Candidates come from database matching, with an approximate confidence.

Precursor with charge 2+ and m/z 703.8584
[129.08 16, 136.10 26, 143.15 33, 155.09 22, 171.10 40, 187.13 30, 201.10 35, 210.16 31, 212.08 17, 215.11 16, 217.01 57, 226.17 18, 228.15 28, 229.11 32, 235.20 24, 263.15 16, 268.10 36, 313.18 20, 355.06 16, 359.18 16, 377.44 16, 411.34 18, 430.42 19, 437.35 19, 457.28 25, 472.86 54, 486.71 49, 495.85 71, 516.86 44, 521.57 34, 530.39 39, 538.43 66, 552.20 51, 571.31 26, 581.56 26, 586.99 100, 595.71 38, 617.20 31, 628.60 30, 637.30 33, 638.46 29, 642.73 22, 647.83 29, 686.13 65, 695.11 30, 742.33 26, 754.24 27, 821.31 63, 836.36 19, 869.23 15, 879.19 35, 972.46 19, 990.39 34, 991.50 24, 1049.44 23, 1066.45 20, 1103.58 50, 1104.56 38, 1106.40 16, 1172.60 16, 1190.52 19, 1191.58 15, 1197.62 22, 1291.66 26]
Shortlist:
- MPGGPKPGGGPGLSTP	secure
Modifications: none
Theoretical neutral mass: 1405.7024 Da
Precursor mass error: -0.1 ppm
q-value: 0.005
Precursor neutral mass: 1405.702 Da
Specificity: one end was not made by the enzyme
Residues the ladder does not order: M1-P2, G3-P7, P11-G12
Peaks accounted for:
mz,ion
201.10,a2
217.01,y2
229.11,b2
268.10,b3-H2O
495.85,b12++
571.31,y6
695.11,parent-H2O++
742.33,y9
836.36,b10
972.46,b12-H2O
990.39,b12
991.50,b12 M+1
1103.58,b13
1104.56,b13 M+1
1172.60,b14-H2O
1190.52,b14
1191.58,b14 M+1
1291.66,b15

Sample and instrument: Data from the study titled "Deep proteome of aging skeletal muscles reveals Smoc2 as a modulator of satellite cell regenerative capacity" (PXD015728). The sample was prepared from Homo sapiens. HEK293 GFP-trap pull-downs digested with Lys-C and trypsin, label-free; nano-LC-MS/MS on an Orbitrap Fusion Lumos with HCD fragmentation and ion-trap MS2 detection. Proteolytic enzyme: trypsin. The instrument in this experiment was Orbitrap Fusion Lumos. Expect fragment mass errors of up to 0.5 m/z.